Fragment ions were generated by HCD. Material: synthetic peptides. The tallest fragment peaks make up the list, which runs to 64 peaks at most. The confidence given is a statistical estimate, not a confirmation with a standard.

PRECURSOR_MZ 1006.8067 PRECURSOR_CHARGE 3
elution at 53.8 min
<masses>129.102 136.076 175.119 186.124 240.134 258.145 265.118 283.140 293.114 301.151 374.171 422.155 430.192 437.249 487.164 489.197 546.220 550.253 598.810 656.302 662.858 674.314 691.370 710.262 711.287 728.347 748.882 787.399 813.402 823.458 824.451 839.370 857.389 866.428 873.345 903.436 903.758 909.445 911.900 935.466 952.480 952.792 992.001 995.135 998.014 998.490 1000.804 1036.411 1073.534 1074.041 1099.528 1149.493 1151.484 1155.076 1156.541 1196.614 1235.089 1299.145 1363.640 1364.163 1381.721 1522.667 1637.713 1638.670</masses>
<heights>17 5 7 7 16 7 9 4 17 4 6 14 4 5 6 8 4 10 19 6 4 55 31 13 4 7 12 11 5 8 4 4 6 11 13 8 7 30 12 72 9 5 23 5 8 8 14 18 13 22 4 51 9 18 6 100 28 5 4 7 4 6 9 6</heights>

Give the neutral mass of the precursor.
3017.398 Da, the result of (m/z minus 1.00728) times 3.

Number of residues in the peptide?
Number of residues: 23.

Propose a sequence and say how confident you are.
- YEEKC[+57.0215]YYLPFEDGKPFELC[+57.0215]IYVR (99%)

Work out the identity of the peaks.
175.119  y1 +R
437.249  y3 +YV
823.458  y6 +LC[+57.0215]I
952.480  y7 +E
1196.614  y9 +PF
598.810  y9^2
662.858  y10^2 +K
1381.721  y11 +G
691.370  y11^2
748.882  y12^2 +D
813.402  y13^2 +E
935.466  y15^2 +PF
992.001  y16^2 +L
1073.534  y17^2 +Y
1155.076  y18^2 +Y
1235.089  y19^2 +C[+57.0215]
1299.145  y20^2 +K
866.428  y20^3
1363.640  y21^2 +E
293.114  b2 +YE
422.155  b3 +E
550.253  b4 +K
873.345  b6 +C[+57.0215]Y
1036.411  b7 +Y
1149.493  b8 +L
1522.667  b11 +PFE
1637.713  b12 +D
911.900  b14^2 +GK
265.118  a2
1000.804  precursor-H2O^3
186.124  internal GK
240.134  internal EK-H2O
258.145  internal EK
301.151  internal DGK
374.171  internal PFE
430.192  internal EDGK
487.164  internal C[+57.0215]YY
489.197  internal PFED
546.220  internal PFEDG
674.314  internal PFEDGK
136.076  imm. Y
1074.041  y17^2+i